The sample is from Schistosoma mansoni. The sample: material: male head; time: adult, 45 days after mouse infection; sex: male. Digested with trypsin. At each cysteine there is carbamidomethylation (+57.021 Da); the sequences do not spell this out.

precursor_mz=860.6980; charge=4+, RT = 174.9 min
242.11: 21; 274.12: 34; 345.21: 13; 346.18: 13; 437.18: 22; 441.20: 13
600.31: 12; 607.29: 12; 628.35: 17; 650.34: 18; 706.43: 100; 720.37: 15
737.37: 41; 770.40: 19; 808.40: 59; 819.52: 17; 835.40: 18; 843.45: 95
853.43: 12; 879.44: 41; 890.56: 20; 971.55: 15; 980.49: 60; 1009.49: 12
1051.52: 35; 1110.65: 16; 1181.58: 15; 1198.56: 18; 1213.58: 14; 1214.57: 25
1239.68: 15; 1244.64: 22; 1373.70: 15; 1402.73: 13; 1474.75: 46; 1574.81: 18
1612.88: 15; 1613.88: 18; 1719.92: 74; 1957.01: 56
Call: QITDVVNIGIGGSDLGPVMVTECLKPYASHIR 60%
Measured neutral mass: 3438.763 Da
Matched peaks: 843.45 (y(7)), 971.55 (y(8)), 1244.64 (y(10)), 1373.70 (y(11)), 1474.75 (y(12)), 770.40 (b(7)), 1051.52 (b(30)+++), 441.20 (b(4)-NH3)